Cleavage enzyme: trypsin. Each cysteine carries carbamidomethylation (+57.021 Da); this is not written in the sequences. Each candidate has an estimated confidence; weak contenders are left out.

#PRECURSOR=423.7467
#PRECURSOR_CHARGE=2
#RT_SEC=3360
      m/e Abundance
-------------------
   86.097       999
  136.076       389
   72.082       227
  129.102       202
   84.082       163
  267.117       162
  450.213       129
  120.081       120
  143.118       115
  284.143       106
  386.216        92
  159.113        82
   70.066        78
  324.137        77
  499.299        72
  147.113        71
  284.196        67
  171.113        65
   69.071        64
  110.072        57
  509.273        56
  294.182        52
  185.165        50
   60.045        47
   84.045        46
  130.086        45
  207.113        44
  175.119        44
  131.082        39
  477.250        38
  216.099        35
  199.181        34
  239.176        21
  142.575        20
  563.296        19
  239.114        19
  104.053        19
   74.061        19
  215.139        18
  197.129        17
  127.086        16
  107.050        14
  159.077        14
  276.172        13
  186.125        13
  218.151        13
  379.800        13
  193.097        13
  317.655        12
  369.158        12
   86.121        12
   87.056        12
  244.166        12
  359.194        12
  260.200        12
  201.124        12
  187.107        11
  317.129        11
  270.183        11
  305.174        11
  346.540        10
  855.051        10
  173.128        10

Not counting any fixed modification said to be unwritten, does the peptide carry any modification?
Yes; oxidation on M7.

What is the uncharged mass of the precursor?
845.479 Da; that is (m/z − 1.00728) times 2.

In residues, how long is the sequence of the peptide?
Residues: 8.

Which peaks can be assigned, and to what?
Imm-L/I 86.097; Imm-M 104.053; a2 143.118; b2 171.113; y1 175.119; b3 284.196; y4-CH4SO 386.216; y4 450.213; y5-CH4SO 499.299; y5 563.296

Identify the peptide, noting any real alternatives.
IGILGAM[Oxidation]R
Estimated confidence: 90%
Not ruled out: none

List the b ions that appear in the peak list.
b2 and b3.